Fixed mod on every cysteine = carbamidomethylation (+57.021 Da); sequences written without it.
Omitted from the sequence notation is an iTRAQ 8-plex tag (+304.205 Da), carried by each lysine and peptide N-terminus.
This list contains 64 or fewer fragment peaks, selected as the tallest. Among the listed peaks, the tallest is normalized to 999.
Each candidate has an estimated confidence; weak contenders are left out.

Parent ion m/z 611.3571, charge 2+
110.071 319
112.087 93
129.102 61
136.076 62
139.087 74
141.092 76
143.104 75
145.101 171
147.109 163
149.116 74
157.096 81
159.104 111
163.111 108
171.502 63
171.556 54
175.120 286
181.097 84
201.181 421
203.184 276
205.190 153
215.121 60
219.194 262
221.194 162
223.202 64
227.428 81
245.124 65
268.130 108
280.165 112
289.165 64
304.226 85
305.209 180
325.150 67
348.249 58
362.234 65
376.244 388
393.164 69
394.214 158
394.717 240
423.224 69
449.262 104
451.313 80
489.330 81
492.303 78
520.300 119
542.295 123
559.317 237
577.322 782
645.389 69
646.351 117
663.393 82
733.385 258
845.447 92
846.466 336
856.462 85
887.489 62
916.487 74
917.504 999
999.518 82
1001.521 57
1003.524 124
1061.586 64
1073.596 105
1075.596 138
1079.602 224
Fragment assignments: {"175.120": "y_1", "559.317": "y_5", "280.165": "y_5^2", "646.351": "y_6", "733.385": "y_7", "846.466": "y_8", "376.244": "b_1", "489.330": "b_2", "663.393": "b_4", "245.124": "y_2-NH3", "542.295": "y_5-NH3", "645.389": "b_4-H2O", "348.249": "a_1", "112.087": "imm. R-NH3"}
Top hit: AISSPTVSR - confident, 98%
Modifications: only the fixed ones | Calculated monoisotopic mass: 1220.7032 Da | Precursor mass error: -2.9 ppm | Intensity explained: 24% | Neutral mass: 1220.700 Da | Order not fixed by the main ion series: P5-S8

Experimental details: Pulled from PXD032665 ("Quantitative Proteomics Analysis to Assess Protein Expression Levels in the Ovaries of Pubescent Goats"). The specimen is from Capra hircus. Recorded for this sample: strain: Anhui white goat; material: ovary; itraq mix: prepubertal and pubertal ovaries. Cleavage enzyme: trypsin. Recorded on Q Exactive HF.